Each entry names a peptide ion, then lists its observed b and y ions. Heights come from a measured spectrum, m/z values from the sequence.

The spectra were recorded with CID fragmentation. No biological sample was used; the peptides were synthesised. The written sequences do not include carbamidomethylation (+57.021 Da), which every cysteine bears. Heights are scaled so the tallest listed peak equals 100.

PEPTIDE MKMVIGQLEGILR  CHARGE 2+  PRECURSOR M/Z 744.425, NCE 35
m=260.143;h=11 [b2] m=288.203;h=6 [y2] m=350.721;h=1 [y6++] m=391.183;h=13 [b3] m=394.712;h=3 [b7++]
m=401.287;h=7 [y3] m=443.261;h=3 [y8++] m=451.254;h=3 [b8++] m=458.309;h=18 [y4] m=490.252;h=25 [b4]
m=544.286;h=12 [b10++] m=549.338;h=3 [y10++] m=587.351;h=17 [y5] m=600.828;h=18 [b11++] m=603.336;h=36 [b5]
m=614.858;h=12 [y11++] m=657.370;h=6 [b12++] m=660.357;h=11 [b6] m=700.435;h=40 [y6] m=788.416;h=11 [b7]
m=828.494;h=14 [y7] m=885.515;h=100 [y8] m=901.500;h=12 [b8] m=998.599;h=57 [y9] m=1030.542;h=16 [b9]
m=1087.564;h=38 [b10] m=1097.668;h=31 [y10] m=1200.648;h=15 [b11] m=1228.708;h=43 [y11] m=1313.732;h=8 [b12]
m=1356.803;h=1 [y12]

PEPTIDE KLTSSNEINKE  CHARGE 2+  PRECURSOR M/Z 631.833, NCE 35
m=242.186;h=3 [b2] m=259.153;h=7 [b5++] m=276.155;h=6 [y2] m=343.234;h=1 [b3] m=380.695;h=1 [b7++]
m=390.198;h=7 [y3] m=430.266;h=1 [b4] m=460.720;h=2 [y8++] m=494.259;h=1 [b9++] m=503.282;h=4 [y4]
m=511.243;h=7 [y9++] m=517.298;h=3 [b5] m=558.306;h=100 [b10++] m=567.786;h=11 [y10++] m=746.368;h=4 [y6]
m=760.384;h=5 [b7] m=833.400;h=5 [y7] m=873.468;h=20 [b8] m=920.432;h=4 [y8] m=987.511;h=18 [b9]
m=1021.480;h=11 [y9] m=1115.605;h=8 [b10] m=1134.564;h=7 [y10]

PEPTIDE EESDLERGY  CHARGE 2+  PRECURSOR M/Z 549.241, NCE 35
m=182.081;h=10 [y1] m=239.103;h=19 [y2] m=259.092;h=5 [b2] m=319.169;h=1 [y5++] m=346.124;h=1 [b3]
m=376.682;h=1 [y6++] m=395.204;h=82 [y3] m=420.198;h=22 [y7++] m=458.704;h=4 [b8++] m=461.151;h=1 [b4]
m=484.720;h=1 [y8++] m=524.246;h=100 [y4] m=574.235;h=3 [b5] m=637.330;h=37 [y5] m=703.278;h=2 [b6]
m=752.357;h=13 [y6] m=839.389;h=24 [y7] m=859.379;h=3 [b7] m=916.401;h=3 [b8] m=968.432;h=1 [y8]

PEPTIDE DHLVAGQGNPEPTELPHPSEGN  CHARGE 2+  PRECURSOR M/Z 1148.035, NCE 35
m=366.177;h=21 [b3] m=406.157;h=1 [y4] m=465.246;h=18 [b4] m=503.210;h=25 [y5] m=536.283;h=22 [b5]
m=589.278;h=1 [y11++] m=593.304;h=8 [b6] m=608.291;h=1 [b12++] m=640.269;h=8 [y6] m=702.326;h=1 [y13++]
m=721.363;h=25 [b7] m=723.336;h=1 [b14++] m=737.321;h=37 [y7] m=759.347;h=1 [y14++] m=778.384;h=16 [b8]
m=828.405;h=1 [b16++] m=850.405;h=28 [y8] m=880.398;h=1 [y17++] m=892.427;h=77 [b9] m=896.934;h=5 [b17++]
m=915.916;h=3 [y18++] m=945.461;h=1 [b18++] m=965.451;h=2 [y19++] m=979.448;h=11 [y9] m=988.977;h=6 [b19++]
m=989.480;h=6 [b10] m=1021.993;h=10 [y20++] m=1053.498;h=18 [b20++] m=1080.496;h=4 [y10] m=1082.009;h=33 [b21++]
m=1090.522;h=33 [y21++] m=1118.522;h=64 [b11] m=1177.548;h=76 [y11] m=1215.575;h=3 [b12] m=1306.591;h=5 [y12]
m=1316.623;h=5 [b13] m=1403.644;h=100 [y13] m=1445.666;h=26 [b14] m=1517.687;h=14 [y14] m=1558.750;h=47 [b15]
m=1574.708;h=33 [y15] m=1655.802;h=2 [b16] m=1702.767;h=3 [y16] m=1759.788;h=29 [y17] m=1792.861;h=28 [b17]
m=1830.825;h=31 [y18] m=1889.914;h=1 [b18] m=1929.894;h=13 [y19] m=1976.946;h=1 [b19]

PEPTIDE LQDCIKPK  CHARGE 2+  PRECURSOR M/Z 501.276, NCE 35
m=147.113;h=1 [y1] m=242.150;h=21 [b2] m=243.176;h=3 [y4++] m=244.166;h=24 [y2] m=323.191;h=1 [y5++]
m=357.177;h=10 [b3] m=372.261;h=11 [y3] m=379.697;h=1 [b6++] m=380.705;h=2 [y6++] m=428.223;h=1 [b7++]
m=444.734;h=15 [y7++] m=485.345;h=6 [y4] m=517.208;h=5 [b4] m=630.292;h=14 [b5] m=645.375;h=17 [y5]
m=758.387;h=10 [b6] m=760.402;h=100 [y6] m=855.439;h=5 [b7] m=888.461;h=4 [y7]

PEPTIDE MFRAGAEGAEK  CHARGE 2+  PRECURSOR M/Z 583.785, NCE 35
m=267.132;h=1 [y5++] m=276.155;h=9 [y2] m=279.116;h=2 [b2] m=282.142;h=1 [b5++] m=302.650;h=1 [y6++]
m=331.161;h=1 [y7++] m=347.193;h=5 [y3] m=366.680;h=1 [y8++] m=382.181;h=1 [b7++] m=404.214;h=39 [y4]
m=410.692;h=2 [b8++] m=435.217;h=10 [b3] m=444.730;h=5 [y9++] m=446.211;h=3 [b9++] m=506.254;h=3 [b4]
m=510.732;h=44 [b10++] m=518.265;h=9 [y10++] m=533.257;h=5 [y5] m=563.276;h=4 [b5] m=604.294;h=8 [y6]
m=634.313;h=11 [b6] m=661.315;h=8 [y7] m=732.352;h=20 [y8] m=763.356;h=54 [b7] m=820.377;h=14 [b8]
m=888.453;h=5 [y9] m=891.414;h=52 [b9] m=1020.457;h=100 [b10] m=1035.522;h=2 [y10]

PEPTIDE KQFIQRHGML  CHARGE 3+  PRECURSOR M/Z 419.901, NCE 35
m=129.084;h=9 [b2++] m=132.102;h=11 [y1] m=229.115;h=1 [y4++] m=257.161;h=1 [b2] m=259.160;h=1 [b4++]
m=263.142;h=5 [y2] m=307.166;h=1 [y5++] m=320.164;h=2 [y3] m=323.190;h=2 [b5++] m=401.240;h=8 [b6++]
m=404.229;h=12 [b3] m=427.737;h=1 [y7++] m=457.223;h=5 [y4] m=469.770;h=13 [b7++] m=498.280;h=42 [b8++]
m=501.271;h=28 [y8++] m=517.313;h=21 [b4] m=563.801;h=100 [b9++] m=565.300;h=82 [y9++] m=613.324;h=4 [y5]
m=645.372;h=1 [b5] m=741.382;h=3 [y6] m=801.473;h=1 [b6] m=854.466;h=1 [y7] m=938.532;h=1 [b7]
m=995.553;h=1 [b8] m=1001.535;h=1 [y8]

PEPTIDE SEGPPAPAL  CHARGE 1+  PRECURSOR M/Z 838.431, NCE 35
m=274.103;h=1 [b3] m=300.192;h=12 [y3] m=371.156;h=2 [b4] m=371.229;h=2 [y4] m=468.209;h=7 [b5]
m=468.282;h=7 [y5] m=539.246;h=100 [b6] m=565.334;h=75 [y6] m=622.356;h=72 [y7] m=636.299;h=3 [b7]
m=707.336;h=44 [b8] m=751.398;h=1 [y8]